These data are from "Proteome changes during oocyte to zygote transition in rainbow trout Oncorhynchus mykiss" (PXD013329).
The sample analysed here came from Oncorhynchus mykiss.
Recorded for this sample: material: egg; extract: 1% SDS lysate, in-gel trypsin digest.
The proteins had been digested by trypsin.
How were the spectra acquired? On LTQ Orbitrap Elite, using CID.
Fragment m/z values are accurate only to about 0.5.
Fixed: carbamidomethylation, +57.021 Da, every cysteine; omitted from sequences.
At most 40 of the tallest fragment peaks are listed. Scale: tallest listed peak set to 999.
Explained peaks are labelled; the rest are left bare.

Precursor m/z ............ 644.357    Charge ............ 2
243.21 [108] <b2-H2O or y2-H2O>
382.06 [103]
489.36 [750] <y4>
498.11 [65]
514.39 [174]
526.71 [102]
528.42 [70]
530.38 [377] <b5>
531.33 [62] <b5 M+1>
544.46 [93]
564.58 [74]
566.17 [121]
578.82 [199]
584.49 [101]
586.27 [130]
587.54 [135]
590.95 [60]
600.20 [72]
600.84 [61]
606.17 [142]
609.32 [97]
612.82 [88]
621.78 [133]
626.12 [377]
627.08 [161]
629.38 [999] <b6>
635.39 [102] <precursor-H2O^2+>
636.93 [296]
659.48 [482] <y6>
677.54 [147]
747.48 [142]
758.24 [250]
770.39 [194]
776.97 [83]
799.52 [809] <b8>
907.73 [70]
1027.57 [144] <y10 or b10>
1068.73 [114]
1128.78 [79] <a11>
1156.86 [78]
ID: IFPTAVGLPMEL [90%]
Mods: none; Chemical formula: C61H98N12O16S; Calculated mass: 1286.6944 Da; Cleavages seen: 3 of 11; Observed mass: 1286.699 Da; Peptide ends: one end was not made by the enzyme